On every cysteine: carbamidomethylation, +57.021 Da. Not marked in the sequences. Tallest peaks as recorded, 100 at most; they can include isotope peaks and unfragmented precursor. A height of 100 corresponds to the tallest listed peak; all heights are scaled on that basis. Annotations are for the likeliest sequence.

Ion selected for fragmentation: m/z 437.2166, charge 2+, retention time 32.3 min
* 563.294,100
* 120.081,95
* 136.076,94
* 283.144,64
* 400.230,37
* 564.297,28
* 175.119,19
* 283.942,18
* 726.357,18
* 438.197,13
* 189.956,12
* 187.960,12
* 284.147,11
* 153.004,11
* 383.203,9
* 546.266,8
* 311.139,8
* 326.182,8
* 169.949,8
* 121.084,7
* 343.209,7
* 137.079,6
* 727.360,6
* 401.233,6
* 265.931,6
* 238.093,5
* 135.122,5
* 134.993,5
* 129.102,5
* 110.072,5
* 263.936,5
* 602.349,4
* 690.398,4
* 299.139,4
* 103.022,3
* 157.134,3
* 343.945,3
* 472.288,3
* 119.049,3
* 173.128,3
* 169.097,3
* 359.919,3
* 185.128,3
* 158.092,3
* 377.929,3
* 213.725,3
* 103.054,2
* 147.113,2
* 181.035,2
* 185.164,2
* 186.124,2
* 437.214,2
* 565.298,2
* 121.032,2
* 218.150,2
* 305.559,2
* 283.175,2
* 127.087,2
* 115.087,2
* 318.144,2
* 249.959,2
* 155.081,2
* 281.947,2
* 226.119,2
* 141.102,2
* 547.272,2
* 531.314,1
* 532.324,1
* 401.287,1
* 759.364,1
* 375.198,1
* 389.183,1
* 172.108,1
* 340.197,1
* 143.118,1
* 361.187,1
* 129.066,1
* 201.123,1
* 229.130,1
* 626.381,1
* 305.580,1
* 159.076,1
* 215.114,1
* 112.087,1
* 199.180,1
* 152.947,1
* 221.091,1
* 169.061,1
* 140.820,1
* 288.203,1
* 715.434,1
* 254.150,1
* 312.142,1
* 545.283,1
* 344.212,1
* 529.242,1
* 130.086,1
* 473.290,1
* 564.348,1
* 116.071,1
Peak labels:
imm R-NH3 112.087
imm F 120.081
imm F M+1 121.084
int(GP-CO) 127.087
imm Y 136.076
imm Y M+1 137.079
int(PA-CO) 141.102
int(GP) 155.081
y1-NH3 158.092
int(PA) 169.097
y1 175.119
int(YG) 221.091
int(GPA) 226.119
y2-NH3 229.130
a2 283.144
a2 M+1 284.147
b2 311.139
b2 M+1 312.142
int(YGP) 318.144
y3-NH3 326.182
y3 343.209
y3 M+1 344.212
y4-NH3 383.203
int(YGPA) 389.183
y4 400.230
y4 M+1 401.233
prec++ 437.214
y5-NH3 546.266
y5-NH3 M+1 547.272
y5 563.294
y5 M+1 564.297
y5 M+2 565.298
y6 726.357
y6 M+1 727.360
Proposed peptide: FYYGPAR
P(correct): 99%
PTMs: none
Molecular formula: C43H56N10O10
Calculated mass: 872.4181 Da
Share of listed intensity explained: 73%
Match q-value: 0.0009
Protein match: Cartilage intermediate layer protein 2 (Cilp2, D3Z7H8)
Precursor neutral mass: 872.419 Da
Residues the ladder does not order: P5-A6

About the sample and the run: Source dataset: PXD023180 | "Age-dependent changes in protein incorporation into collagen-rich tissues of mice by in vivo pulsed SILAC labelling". Species of origin: Mus musculus. The sample: treatment: pulsed SILAC heavy lysine diet. Enzyme used for proteolysis: trypsin. Fragmented using HCD.